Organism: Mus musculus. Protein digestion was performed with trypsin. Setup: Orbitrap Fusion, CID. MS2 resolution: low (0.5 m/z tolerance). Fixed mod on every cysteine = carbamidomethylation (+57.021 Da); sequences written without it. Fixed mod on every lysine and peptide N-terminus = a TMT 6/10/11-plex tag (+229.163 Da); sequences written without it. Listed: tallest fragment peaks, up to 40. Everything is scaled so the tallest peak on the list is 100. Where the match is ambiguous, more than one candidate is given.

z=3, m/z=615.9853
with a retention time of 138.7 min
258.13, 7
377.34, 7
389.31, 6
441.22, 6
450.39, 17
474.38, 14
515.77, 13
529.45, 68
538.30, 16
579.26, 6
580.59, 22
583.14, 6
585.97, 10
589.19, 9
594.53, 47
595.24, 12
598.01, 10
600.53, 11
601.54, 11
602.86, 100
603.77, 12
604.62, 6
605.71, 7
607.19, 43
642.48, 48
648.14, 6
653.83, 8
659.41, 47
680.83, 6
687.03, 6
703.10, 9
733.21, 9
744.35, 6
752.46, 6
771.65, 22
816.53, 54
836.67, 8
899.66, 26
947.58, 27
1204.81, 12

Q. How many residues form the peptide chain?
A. Residue count: 12.

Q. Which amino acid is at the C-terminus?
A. R, arginine.

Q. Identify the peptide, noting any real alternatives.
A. FYYLMQELPQER
Match probability: 99%

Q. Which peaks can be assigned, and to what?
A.
602.86 b7++
529.45 y4
816.53 b4
642.48 y5
659.41 b8++
947.58 b5
899.66 y7
771.65 y6
450.39 y7++
538.30 b6++
474.38 b5++
515.77 y8++
1204.81 b7
653.83 y10++
836.67 b11++
377.34 b1
441.22 y7-H2O++